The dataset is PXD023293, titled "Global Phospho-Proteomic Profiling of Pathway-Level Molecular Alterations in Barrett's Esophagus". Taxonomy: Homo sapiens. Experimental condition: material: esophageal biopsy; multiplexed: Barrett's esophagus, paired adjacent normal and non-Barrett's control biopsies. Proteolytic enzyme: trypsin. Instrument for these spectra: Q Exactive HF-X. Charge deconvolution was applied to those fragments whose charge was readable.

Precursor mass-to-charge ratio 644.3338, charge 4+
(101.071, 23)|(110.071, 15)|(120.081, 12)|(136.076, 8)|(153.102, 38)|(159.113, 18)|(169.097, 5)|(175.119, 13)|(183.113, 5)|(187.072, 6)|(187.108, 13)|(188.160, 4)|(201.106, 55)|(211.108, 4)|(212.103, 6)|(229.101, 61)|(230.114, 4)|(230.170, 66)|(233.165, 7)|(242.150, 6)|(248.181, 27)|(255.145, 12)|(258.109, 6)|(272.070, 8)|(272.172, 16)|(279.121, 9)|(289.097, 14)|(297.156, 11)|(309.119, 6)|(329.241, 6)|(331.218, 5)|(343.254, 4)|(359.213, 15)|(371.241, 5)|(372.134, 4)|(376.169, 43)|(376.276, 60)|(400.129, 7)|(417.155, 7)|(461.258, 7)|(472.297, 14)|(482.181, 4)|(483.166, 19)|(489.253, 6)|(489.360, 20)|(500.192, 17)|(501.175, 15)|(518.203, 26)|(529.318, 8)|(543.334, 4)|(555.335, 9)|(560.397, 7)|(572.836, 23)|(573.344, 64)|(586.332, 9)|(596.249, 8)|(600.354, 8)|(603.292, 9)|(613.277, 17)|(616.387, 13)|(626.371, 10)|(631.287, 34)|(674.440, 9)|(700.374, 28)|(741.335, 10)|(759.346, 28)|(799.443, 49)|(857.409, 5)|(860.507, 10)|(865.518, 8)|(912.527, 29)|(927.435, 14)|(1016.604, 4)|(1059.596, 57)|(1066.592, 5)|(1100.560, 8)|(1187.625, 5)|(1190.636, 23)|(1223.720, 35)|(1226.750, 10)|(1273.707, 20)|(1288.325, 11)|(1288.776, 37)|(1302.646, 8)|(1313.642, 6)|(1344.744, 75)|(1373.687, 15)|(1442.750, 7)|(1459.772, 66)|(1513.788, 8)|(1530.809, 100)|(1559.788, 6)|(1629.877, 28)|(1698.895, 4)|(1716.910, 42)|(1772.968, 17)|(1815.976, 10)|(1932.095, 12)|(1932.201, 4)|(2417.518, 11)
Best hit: QC(+57.02)QTLQVSVADAEQRGENALK(+229.16), probability 99%
PTMs: carbamidomethylation on C2 and a TMT 6/10/11-plex tag on K21
Precursor mass error: -0.4 ppm
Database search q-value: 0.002
Source protein: Keratin, type II cytoskeletal 4 (KRT4, P19013)
Position in protein: 375-395
Organism: Homo sapiens
Measured neutral mass: 2573.306 Da
Stretches of unproven order: Q1-C2, G16-E17
Fragment matches:
m/z 1530.809: y12
m/z 1344.744: y10
m/z 1459.772: y11
m/z 230.170: tag ion
m/z 376.276: y1
m/z 1716.910: y14
m/z 631.287: b5
m/z 759.346: b6
m/z 1629.877: y13
m/z 518.203: b4
m/z 572.836: y8^2
m/z 101.071: a1
m/z 489.360: y2
m/z 1273.707: y9
m/z 613.277: b5-H2O
m/z 500.192: b4-H2O
m/z 501.175: b4-NH3
m/z 927.435: b8-H2O
m/z 289.097: b2
m/z 1815.976: y15
m/z 741.335: b6-H2O
m/z 860.507: y6
m/z 674.440: y4
m/z 603.292: a5
m/z 1513.788: y12-NH3
m/z 272.070: b2-NH3
m/z 400.129: b3-NH3
m/z 560.397: y3
m/z 417.155: b3
m/z 1442.750: y11-NH3
m/z 258.109: int ADA
m/z 1016.604: y7
m/z 1698.895: y14-H2O